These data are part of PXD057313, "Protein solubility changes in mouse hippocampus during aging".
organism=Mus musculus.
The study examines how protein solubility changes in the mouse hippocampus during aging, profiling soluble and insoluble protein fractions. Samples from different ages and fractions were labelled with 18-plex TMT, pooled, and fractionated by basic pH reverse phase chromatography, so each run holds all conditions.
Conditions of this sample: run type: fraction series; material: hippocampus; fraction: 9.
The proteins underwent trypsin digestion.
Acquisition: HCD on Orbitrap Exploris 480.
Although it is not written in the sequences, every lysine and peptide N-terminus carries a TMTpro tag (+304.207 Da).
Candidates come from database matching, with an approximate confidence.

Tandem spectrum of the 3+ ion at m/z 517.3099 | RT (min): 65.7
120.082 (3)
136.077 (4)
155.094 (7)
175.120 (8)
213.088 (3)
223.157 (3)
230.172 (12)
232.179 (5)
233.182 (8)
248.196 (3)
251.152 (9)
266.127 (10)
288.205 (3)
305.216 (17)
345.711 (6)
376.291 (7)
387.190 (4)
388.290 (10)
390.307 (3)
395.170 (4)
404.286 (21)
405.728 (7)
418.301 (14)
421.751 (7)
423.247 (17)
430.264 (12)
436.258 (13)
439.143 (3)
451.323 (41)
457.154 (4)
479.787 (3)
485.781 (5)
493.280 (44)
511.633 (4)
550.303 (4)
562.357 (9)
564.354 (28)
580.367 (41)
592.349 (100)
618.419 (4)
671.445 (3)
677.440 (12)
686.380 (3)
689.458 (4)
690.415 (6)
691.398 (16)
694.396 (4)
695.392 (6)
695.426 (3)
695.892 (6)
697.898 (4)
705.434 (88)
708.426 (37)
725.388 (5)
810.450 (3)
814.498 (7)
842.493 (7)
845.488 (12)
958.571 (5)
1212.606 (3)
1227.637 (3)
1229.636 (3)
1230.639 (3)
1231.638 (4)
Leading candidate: MGVLHQEK - 99%
Molecular formula: C56[13C]14H118N14[15N]4O18S
Calculated monoisotopic mass: 1548.8943 Da
Precursor error: +8.7 ppm
Bonds covered: 7 of 7
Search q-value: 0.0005
From protein: Forkhead box protein O1 (Foxo1, Q9R1E0)
Position in protein: 587-594
Protein's organism: Mus musculus
Labelled peaks: int. LH-CO = 223.157 | int. LH = 251.152 | int. HQ = 266.127 | intact tag = 305.216 | y3-H2O²⁺ = 345.711 | int. HQE = 395.170 | b5²⁺ = 421.751 | y4²⁺ = 423.247 | b1 = 436.258 | y1 = 451.323 | y5²⁺ = 479.787 | b6²⁺ = 485.781 | b2 = 493.280 | parent-NH3³⁺ = 511.633 | b7²⁺ = 550.303 | y2-H2O = 562.357 | a3 = 564.354 | y2 = 580.367 | b3 = 592.349 | a4 = 677.440 | y3-H2O = 690.415 | y3-NH3 = 691.398 | b4 = 705.434 | y3 = 708.426 | a5 = 814.498 | b5 = 842.493 | y4 = 845.488 | y5 = 958.571